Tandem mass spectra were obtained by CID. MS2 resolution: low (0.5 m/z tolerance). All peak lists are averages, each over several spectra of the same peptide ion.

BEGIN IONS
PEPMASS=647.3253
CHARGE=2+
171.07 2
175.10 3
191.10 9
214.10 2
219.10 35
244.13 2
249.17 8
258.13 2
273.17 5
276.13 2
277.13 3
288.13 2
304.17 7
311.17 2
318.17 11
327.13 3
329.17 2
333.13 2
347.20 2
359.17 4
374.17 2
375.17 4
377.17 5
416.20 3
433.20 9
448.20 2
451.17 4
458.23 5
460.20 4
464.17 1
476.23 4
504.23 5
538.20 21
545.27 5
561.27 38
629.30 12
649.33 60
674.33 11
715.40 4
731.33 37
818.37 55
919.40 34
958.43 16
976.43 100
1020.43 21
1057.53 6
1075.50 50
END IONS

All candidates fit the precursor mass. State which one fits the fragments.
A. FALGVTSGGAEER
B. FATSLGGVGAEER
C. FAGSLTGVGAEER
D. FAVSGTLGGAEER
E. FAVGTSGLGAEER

Best fit: E
In terms of matched b and y ions, the counts are 8 for A, 9 for B, 12 for C, 11 for D and 17 for E.

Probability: 99%
Explained peaks: y1 at 175.10, a2 at 191.10, b2 at 219.10, y2 at 304.17, b3 at 318.17, a4 at 347.20, b4 at 375.17, y3-NH3 at 416.20, y3 at 433.20, a5 at 448.20, y9-H2O²⁺ at 451.17, b5-H2O at 458.23, y9²⁺ at 460.20, b5 at 476.23, y4 at 504.23, y11²⁺ at 538.20, b6-H2O at 545.27, y5 at 561.27, y6 at 674.33, b8-H2O at 715.40, y7 at 731.33, y8 at 818.37, y9 at 919.40, y10-H2O at 958.43, y10 at 976.43, y11-H2O at 1057.53, y11 at 1075.50